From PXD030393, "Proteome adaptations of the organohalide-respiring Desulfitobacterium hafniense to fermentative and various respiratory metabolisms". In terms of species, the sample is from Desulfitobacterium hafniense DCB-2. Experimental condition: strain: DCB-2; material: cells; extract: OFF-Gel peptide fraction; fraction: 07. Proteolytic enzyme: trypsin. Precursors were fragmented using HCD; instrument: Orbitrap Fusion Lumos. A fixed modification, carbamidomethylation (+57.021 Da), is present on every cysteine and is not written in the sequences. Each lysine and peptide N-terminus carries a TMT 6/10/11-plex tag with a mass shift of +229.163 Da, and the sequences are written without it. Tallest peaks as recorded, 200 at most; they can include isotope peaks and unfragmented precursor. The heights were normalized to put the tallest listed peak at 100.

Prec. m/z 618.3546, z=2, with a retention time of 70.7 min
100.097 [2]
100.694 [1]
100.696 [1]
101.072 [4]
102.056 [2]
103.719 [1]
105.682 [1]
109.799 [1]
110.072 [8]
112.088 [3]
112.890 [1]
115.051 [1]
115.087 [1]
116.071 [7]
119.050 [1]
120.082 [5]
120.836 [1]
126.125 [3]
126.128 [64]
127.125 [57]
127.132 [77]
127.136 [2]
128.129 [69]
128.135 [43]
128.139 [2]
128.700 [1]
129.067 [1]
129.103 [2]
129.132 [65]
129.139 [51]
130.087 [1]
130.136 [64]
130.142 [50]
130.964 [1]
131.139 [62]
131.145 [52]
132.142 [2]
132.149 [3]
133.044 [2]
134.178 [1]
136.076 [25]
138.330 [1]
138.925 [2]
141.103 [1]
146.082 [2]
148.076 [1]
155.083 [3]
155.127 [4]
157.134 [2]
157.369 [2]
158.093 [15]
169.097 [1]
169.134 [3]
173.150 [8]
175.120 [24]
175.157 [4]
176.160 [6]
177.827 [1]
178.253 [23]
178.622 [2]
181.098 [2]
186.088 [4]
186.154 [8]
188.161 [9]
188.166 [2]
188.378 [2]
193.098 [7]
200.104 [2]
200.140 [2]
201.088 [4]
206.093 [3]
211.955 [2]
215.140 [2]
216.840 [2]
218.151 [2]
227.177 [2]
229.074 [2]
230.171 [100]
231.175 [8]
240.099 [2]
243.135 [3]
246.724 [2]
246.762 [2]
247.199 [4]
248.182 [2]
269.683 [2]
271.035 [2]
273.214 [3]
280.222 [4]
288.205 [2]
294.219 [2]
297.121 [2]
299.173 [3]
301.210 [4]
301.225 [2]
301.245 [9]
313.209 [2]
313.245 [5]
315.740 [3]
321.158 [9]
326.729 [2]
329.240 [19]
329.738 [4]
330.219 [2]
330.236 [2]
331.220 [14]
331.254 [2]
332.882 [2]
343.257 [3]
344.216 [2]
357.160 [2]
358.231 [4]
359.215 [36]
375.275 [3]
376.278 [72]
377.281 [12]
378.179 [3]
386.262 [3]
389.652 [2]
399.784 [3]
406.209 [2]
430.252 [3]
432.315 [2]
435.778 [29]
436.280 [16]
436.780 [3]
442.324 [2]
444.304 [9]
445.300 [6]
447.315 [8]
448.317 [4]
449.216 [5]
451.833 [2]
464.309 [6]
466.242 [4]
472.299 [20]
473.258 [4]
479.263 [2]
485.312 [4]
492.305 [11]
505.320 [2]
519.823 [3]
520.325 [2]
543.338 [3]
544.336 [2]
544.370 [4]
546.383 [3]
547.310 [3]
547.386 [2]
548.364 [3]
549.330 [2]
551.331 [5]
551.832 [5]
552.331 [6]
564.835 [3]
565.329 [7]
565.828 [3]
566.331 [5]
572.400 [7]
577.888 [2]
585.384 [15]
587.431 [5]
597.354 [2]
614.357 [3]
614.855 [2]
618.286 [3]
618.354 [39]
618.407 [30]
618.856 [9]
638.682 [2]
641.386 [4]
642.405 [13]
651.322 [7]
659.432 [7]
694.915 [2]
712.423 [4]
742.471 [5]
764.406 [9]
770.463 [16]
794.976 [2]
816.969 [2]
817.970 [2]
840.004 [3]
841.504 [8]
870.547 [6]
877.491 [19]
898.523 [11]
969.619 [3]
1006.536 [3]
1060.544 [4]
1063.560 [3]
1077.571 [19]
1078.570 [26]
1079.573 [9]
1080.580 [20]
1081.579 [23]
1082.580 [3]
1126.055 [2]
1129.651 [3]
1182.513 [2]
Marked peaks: 175.12: y(1), 466.24: y(4), 651.32: y(6), 764.41: y(7), 877.49: y(8), 359.22: b(1), 472.30: b(2), 585.38: b(3), 642.41: b(4), 770.46: b(5), 841.50: b(6), 898.52: b(7), 158.09: y(1)-NH3, 321.16: y(2)-NH3, 378.18: y(3)-NH3, 449.22: y(4)-NH3, 331.22: a(1), 444.30: a(2), 742.47: a(5), 618.35: p 2+, 299.17: internal LGQ, 101.07: imm(Q), 102.06: imm(E), 112.09: imm(R-NH3), 136.08: imm(Y), 230.17: intact tag, 126.13: reporter, 126.13: reporter, 127.13: reporter, 127.13: reporter, 127.14: reporter, 128.13: reporter, 128.14: reporter, 128.14: reporter, 129.13: reporter, 129.14: reporter, 130.14: reporter, 130.14: reporter, 131.14: reporter, 131.15: reporter, 132.14: reporter isotope, 132.15: reporter isotope, 231.18: intact tag isotope, 618.86: p 2+ isotope
Possible identities: {"EILGQAGYR": 0.99}
Modified residues: only the fixed ones; Molecular formula: C52[13C]4H91N14[15N]O16; Calculated mass: 1234.6873 Da; Protein match: Heme chaperone HemW (Dhaf_4306, B8FUP1); Stretches of unproven order: none